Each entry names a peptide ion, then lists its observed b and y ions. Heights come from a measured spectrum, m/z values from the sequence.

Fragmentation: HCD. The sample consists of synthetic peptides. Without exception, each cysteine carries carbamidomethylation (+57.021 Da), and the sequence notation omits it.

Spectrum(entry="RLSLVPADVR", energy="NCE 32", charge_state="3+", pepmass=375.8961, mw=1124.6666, data={175.119: (197, "y1"), 270.192: (24, "b2"), 274.187: (1000, "y2"), 279.156: (229, "y5^2"), 357.224: (186, "b3"), 389.214: (100, "y3"), 460.251: (205, "y4"), 470.309: (786, "b4"), 557.304: (502, "y5"), 569.377: (154, "b5"), 656.373: (9, "y6")})

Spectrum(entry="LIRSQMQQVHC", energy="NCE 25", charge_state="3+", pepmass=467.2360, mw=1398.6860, data={179.048: (256, "y1"), 192.142: (27, "b3^2"), 227.175: (114, "b2"), 235.658: (23, "b4^2"), 272.121: (31, "y4^2"), 299.687: (184, "b5^2"), 316.107: (721, "y2"), 336.150: (62, "y5^2"), 365.207: (188, "b6^2"), 383.277: (83, "b3"), 401.670: (143, "y6^2"), 415.176: (440, "y3"), 429.237: (202, "b7^2"), 470.309: (64, "b4"), 493.266: (90, "b8^2"), 543.234: (627, "y4"), 587.266: (389, "y9^2"), 598.367: (1000, "b5"), 611.330: (38, "b10^2"), 643.808: (367, "y10^2"), 671.293: (460, "y5"), 729.408: (499, "b6"), 802.333: (241, "y6"), 857.466: (111, "b7"), 985.525: (39, "b8"), 1084.593: (41, "b9")})

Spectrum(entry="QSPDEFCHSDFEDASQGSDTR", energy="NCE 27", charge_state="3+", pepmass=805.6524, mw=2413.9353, data={175.119: (89, "y1"), 216.098: (513, "b2"), 276.167: (667, "y2"), 332.156: (46, "y6^2"), 375.672: (100, "y7^2"), 391.194: (54, "y3"), 478.226: (92, "y4"), 535.247: (769, "y5"), 663.306: (393, "y6"), 750.338: (699, "y7"), 776.319: (127, "y14^2"), 821.375: (378, "y8"), 833.310: (39, "b14^2"), 856.334: (138, "y15^2"), 929.868: (144, "y16^2"), 936.402: (406, "y9"), 994.390: (111, "y17^2"), 1065.444: (175, "y10"), 1100.430: (1000, "y19^2"), 1143.946: (83, "y20^2"), 1212.513: (117, "y11"), 1327.540: (63, "y12"), 1414.572: (81, "y13")})

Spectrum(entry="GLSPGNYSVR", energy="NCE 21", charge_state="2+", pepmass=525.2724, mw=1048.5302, data={171.113: (130, "b2"), 175.119: (9, "y1"), 258.145: (196, "b3"), 274.187: (4, "y2"), 319.666: (1, "y5^2"), 348.177: (1, "y6^2"), 355.198: (3, "b4"), 361.219: (19, "y3"), 396.704: (1000, "y7^2"), 412.219: (3, "b5"), 440.220: (856, "y8^2"), 496.762: (1, "y9^2"), 524.283: (18, "y4"), 526.262: (4, "b6"), 638.326: (15, "y5"), 689.325: (3, "b7"), 695.347: (32, "y6"), 776.357: (1, "b8"), 792.400: (331, "y7"), 875.426: (2, "b9"), 879.432: (102, "y8")})